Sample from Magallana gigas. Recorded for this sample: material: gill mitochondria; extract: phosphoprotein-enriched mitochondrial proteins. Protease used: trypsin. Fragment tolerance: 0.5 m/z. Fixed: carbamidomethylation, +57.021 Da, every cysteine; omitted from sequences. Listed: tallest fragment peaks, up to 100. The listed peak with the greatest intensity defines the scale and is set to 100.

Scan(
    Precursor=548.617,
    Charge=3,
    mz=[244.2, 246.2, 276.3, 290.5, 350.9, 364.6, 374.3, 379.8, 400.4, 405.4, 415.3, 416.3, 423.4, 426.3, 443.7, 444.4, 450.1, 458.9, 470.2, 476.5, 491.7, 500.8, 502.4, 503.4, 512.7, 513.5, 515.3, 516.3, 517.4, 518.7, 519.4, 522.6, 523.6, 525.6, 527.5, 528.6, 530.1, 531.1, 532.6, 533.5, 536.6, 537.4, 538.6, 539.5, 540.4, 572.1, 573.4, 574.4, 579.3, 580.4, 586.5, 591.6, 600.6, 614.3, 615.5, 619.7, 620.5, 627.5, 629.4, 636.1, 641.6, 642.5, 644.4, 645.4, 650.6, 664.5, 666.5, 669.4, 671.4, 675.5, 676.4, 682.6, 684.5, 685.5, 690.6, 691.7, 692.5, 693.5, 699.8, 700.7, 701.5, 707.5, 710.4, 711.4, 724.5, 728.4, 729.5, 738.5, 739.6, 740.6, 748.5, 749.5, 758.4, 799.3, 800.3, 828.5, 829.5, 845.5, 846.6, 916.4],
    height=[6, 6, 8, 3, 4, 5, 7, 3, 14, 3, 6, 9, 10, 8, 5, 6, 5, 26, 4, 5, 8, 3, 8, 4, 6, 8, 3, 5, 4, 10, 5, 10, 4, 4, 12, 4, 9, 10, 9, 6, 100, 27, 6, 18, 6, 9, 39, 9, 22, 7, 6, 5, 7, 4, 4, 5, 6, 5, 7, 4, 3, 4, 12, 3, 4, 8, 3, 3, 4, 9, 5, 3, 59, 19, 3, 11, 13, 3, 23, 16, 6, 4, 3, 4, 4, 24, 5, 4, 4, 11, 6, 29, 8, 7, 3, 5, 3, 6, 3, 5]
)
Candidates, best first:
1. NETVQGVASNAAQGAVK	almost certain
PTMs: none
Chemical formula: C67H114N22O26
Theoretical neutral mass: 1642.8275 Da
Cleavages seen: 11 of 16
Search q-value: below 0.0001
Neutral mass: 1642.829 Da
Peak annotations: [(244.2, "b2"), (246.2, "y2"), (374.3, "y4"), (400.4, "b8^2"), (423.4, "y9^2"), (426.3, "b4-H2O"), (458.9, "y10^2"), (527.5, "b11-H2O^2"), (536.6, "b11^2 or y12^2"), (572.1, "b12^2 or b5"), (573.4, "y6"), (574.4, "y6 isotope"), (629.4, "b6"), (644.4, "y7"), (645.4, "y7 isotope"), (664.5, "b14^2"), (699.8, "b15^2"), (728.4, "b7"), (729.5, "b7 isotope"), (740.6, "b16-H2O^2"), (749.5, "b16^2"), (758.4, "y8"), (799.3, "b8"), (800.3, "b8 isotope"), (845.5, "y9"), (846.6, "y9 isotope"), (916.4, "y10")]